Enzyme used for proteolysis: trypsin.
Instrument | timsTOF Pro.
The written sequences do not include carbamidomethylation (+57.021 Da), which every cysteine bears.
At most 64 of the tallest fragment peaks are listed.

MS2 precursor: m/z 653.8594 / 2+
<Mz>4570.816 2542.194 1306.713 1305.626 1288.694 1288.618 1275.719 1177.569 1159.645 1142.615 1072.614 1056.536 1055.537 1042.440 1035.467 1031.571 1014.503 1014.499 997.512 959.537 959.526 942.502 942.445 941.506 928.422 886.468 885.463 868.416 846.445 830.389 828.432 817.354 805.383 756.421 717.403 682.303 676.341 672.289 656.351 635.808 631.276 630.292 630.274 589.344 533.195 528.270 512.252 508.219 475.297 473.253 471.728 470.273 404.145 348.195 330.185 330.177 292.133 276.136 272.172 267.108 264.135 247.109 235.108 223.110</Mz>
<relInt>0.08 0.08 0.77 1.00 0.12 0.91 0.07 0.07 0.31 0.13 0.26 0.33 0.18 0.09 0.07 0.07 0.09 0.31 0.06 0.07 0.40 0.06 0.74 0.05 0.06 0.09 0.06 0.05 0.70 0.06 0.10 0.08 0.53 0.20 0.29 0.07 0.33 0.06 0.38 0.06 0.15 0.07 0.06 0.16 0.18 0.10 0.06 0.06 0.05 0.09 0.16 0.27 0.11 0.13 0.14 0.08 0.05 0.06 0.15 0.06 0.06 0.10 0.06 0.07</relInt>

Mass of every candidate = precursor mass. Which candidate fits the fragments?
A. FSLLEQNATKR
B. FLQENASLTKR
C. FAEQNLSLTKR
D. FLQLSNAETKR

The answer is FSLLEQNATKR, option A. Matched ions (b and y): 9 for A, 1 for B, 1 for C and 2 for D.

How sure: 99%
Peaks accounted for:
235.108	b_2
330.185	b_3-H2O
348.195	b_3
475.297	y_4
589.344	y_5
717.403	y_6
828.432	y_7-H2O
846.445	y_7
942.502	y_8-NH3
959.526	y_8
1072.614	y_9
1142.615	y_10-NH3
1159.645	y_10
1306.713	parent